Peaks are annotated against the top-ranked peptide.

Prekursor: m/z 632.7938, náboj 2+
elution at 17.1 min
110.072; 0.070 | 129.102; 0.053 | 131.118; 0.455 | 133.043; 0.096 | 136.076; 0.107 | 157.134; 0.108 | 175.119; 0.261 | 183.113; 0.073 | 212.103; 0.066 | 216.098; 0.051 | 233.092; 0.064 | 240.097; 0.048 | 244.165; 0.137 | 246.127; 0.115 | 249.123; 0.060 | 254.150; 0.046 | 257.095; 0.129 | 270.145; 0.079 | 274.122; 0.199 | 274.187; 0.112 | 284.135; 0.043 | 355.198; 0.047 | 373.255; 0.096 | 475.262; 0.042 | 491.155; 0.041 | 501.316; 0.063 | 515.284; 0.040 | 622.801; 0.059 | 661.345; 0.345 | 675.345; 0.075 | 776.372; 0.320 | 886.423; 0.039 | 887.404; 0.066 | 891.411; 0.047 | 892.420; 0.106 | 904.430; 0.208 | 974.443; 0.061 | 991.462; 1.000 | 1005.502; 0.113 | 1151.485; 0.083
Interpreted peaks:
immonium C(cam): 133.043
y1: 175.119
internal SQ: 216.098
a2: 246.127
b2: 274.122
y2: 274.187
y3: 373.255
internal C(+57.02)SQD: 491.155
y4: 501.316
y5: 661.345
y6: 776.372
y7-H2O: 886.423
y7-NH3: 887.404
y7: 904.430
y8-NH3: 974.443
y8: 991.462
y9: 1151.485
Likeliest peptide: LC(+57.02)SQDC(+57.02)QVVR (very strong, 99%)
PTMs: carbamidomethylation on C2 and carbamidomethylation on C6 | Formula: C49H85N17O18S2 | Explained intensity: 60% | Bonds covered: 9 of 9 | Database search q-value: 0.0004 | Species: Homo sapiens | Observed mass: 1263.573 Da | Termini: one end was not made by the enzyme | Order not fixed by the main ion series: none

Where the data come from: Species: Homo sapiens. The protease used was trypsin. What were the spectra measured on? Q Exactive HF.